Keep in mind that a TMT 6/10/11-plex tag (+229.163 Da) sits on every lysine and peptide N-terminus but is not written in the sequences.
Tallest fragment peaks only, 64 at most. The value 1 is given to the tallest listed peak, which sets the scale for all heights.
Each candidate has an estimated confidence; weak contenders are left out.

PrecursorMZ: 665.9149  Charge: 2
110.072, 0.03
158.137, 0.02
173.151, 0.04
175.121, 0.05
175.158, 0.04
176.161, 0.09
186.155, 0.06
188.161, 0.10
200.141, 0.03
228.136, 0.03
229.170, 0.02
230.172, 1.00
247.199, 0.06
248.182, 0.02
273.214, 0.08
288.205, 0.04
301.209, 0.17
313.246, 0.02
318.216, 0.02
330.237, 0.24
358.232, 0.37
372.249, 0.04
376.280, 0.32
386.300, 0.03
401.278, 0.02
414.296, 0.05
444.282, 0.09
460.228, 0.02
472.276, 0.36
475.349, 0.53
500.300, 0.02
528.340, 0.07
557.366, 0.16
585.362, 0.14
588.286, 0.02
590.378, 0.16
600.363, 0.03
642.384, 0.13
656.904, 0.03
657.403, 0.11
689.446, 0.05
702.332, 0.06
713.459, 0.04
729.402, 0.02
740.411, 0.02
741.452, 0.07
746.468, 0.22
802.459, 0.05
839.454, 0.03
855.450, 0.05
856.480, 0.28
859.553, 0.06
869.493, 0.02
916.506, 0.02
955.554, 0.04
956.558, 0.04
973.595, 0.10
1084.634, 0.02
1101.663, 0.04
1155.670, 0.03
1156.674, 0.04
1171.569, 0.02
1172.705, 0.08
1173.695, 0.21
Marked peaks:
200.141: internal NI-CO
228.136: internal NI
230.172: tag ion
330.237: a1
358.232: b1
376.280: y1
444.282: a2
472.276: b2
475.349: y2
557.366: a3
585.362: b3
590.378: y3
642.384: b4
656.904: precursor-H2O^2+
657.403: precursor-NH3^2+
689.446: y4
713.459: a5
741.452: b5
746.468: y5
839.454: b6-NH3
856.480: b6
859.553: y6
955.554: b7
956.558: b7 isotope
973.595: y7
Interpretation: QNIGVDVK
Reliability: 0.99
Calculated monoisotopic mass: 1329.8022 Da | Matched intensity: 72% | Precursor neutral mass: 1329.815 Da

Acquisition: A single TMT-labelled proteomics run of an Erwinia sample, apparently testing acquisition settings (Top10 HCD, isolation width 2, stepped collision energy 45, 60 min gradient). Digestion protease: trypsin. Acquired with HCD fragmentation.